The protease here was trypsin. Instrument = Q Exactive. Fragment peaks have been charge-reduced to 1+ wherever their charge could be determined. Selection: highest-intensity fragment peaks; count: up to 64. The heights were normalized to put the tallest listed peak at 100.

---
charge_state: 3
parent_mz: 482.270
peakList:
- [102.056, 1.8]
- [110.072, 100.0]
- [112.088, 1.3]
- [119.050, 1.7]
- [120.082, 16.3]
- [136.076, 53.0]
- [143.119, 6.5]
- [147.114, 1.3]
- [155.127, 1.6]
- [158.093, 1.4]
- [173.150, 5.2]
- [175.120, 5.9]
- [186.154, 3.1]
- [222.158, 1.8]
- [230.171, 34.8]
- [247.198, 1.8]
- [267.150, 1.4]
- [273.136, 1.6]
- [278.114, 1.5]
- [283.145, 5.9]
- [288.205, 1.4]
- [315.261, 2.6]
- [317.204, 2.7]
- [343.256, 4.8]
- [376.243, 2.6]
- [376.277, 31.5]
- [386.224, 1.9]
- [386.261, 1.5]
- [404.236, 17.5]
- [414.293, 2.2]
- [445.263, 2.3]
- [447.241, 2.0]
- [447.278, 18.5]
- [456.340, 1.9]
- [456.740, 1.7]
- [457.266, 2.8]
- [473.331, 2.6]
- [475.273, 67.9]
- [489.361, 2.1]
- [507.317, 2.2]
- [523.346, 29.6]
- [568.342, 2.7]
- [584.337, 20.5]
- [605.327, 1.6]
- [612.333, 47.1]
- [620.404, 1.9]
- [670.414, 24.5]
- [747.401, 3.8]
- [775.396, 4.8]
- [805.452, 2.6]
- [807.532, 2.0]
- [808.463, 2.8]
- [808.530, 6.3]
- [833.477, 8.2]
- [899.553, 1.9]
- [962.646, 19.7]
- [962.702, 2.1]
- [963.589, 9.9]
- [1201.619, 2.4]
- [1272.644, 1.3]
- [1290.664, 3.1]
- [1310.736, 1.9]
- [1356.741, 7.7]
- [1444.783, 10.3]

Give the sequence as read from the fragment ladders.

The precursor ion at m/z 482.270 carries charge 3+, so its neutral mass is 1443.788 Da.

y series (read from the C-terminus; start 19.018, water plus a proton):
y1 376.277: +357.259 = K(+229.16)
y2 523.346: +147.069 = F
y3 670.414: +147.068 = F
y4 833.477: +163.063 = Y
Between the last y ion and the whole peptide (MH+): 611.32 = an unresolved gap

b-ion series, N-terminus onward, starting at 1.007 (a proton):
b1 317.204: +316.197 = S with the terminal +229.16
b2 404.236: +87.032 = S
b3 475.273: +71.037 = A
b4 612.333: +137.060 = H
b5 775.396: +163.063 = Y
From the last b ion to the whole peptide (MH+ - H2O): 651.39 = an unresolved gap

The matching sequence is [TMT6plex]-SSAHYFFK[TMT6plex], which has a calculated mass of 1443.792 Da.

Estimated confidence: 99%
Fragment assignments: immonium H at 110.072; b3+ at 475.273; immonium Y at 136.076; b4+ at 612.333; cleaved tag at 230.171; y1+ at 376.277; y2+ at 523.346; y3+ at 670.414; a4+ at 584.337; a3+ at 447.278; b2+ at 404.236; immonium F at 120.082; y4+ at 833.477; b5+ at 775.396; a5+ at 747.401; b3-H2O+ at 457.266; b1+ at 317.204; a2+ at 376.243; b2-H2O+ at 386.224